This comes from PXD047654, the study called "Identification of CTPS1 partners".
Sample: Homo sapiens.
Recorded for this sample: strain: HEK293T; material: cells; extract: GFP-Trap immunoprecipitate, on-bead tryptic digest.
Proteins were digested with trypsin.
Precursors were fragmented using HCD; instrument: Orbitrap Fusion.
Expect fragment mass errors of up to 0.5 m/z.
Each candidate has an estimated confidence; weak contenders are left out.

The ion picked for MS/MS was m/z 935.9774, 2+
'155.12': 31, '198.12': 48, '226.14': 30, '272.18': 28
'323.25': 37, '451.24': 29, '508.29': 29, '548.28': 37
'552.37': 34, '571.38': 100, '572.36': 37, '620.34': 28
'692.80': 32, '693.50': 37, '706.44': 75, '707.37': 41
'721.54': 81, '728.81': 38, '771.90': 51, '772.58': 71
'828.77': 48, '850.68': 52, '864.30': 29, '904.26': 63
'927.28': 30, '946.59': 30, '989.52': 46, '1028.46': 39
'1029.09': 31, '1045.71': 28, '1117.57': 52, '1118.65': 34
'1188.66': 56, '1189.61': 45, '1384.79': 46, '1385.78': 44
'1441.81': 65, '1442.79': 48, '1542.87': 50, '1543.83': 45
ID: GSAITGPVAKECADLWPR
Match confidence: 99%
Formula: C82H131N23O25S
Error: -0.3 ppm
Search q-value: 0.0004
From protein: Large ribosomal subunit protein uL14 (RPL23, P62829)
Organism: Homo sapiens
Annotation:
y4: 571.38
y13++: 721.54
y13: 1441.81
y10: 1188.66
y9: 1117.57
y14++: 771.90
y14: 1542.87
b3-H2O: 198.12
y15++: 828.77
y13 isotope: 1442.79
y8: 989.52
y12: 1384.79
y10 isotope: 1189.61
y14 isotope: 1543.83
y12 isotope: 1385.78
y4 isotope: 572.36
y9 isotope: 1118.65
precursor-H2O++: 927.28
y16++: 864.30
y2: 272.18